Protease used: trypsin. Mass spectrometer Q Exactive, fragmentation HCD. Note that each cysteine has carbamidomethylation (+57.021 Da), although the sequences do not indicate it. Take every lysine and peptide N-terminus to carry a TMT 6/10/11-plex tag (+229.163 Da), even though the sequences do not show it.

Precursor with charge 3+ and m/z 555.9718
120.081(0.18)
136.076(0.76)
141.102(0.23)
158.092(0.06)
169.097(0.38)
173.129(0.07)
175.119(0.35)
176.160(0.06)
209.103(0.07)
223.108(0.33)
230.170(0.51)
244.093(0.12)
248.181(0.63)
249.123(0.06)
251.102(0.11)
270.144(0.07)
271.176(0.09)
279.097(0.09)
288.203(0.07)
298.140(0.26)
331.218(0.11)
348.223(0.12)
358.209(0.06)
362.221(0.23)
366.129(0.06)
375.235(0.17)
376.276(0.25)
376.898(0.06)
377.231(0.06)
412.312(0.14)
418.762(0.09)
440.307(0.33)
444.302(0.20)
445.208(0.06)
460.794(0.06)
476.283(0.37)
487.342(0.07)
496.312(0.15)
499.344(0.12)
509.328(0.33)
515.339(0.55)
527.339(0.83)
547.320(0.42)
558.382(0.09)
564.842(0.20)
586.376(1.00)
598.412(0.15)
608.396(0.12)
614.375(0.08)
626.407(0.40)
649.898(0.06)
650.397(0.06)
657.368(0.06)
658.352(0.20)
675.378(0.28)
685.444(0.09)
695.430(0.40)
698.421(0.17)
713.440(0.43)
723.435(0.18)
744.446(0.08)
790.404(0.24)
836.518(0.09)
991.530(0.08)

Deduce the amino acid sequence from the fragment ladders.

The 3+ precursor ion, m/z 555.9718, has neutral mass 1664.894 Da.

y series (read from the C-terminus; start 19.018, water plus a proton):
y1 175.119: +156.101 = R
y2 288.203: +113.084 = L/I
y3 375.235: +87.032 = S
y4 476.283: +101.048 = T
y5 547.320: +71.037 = A
y6 675.378: +128.058 = Q
y7 790.404: +115.026 = D
Gap between the last y ion and the whole peptide (MH+): 875.50 = residues not identified by this step

b series, N-terminal residue first, counted from a proton (1.007):
b2 440.307: +439.300 = possibly L/I + P, after taking off the terminal +229.16 (order not shown)
b3 527.339: +87.032 = S
b4 626.407: +99.068 = V
b5 713.440: +87.033 = S
b7 991.530: +278.090 = possibly D + Y, or F + M, or M + M(+15.99) (order not shown)

From b 713.440, y 790.404 and the neutral mass: 163.06 = Y

From these steps alone: <gap 439.300>SVSYDQATSLR. Each L may be isoleucine.

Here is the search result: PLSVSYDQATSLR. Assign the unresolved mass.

439.300 Da is [TMT6plex]-PL, whose residues add up to 439.300.
The whole peptide comes to 1664.894 Da, against 1664.894 measured.

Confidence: confident
Fragment annotation: 136.08 immonium Y; 158.09 y1-NH3; 175.12 y1; 223.11 int SY-CO; 230.17 cleaved tag; 244.09 int DQ; 251.10 int SY; 271.18 y2-NH3; 279.10 int YD; 288.20 y2; 358.21 y3-NH3; 366.13 int SYD; 375.24 y3; 412.31 a2; 440.31 b2; 476.28 y4; 499.34 a3; 509.33 b3-H2O; 527.34 b3; 547.32 y5; 598.41 a4; 608.40 b4-H2O; 626.41 b4; 657.37 y6-H2O; 658.35 y6-NH3; 675.38 y6; 685.44 a5; 695.43 b5-H2O; 713.44 b5; 790.40 y7; 991.53 b7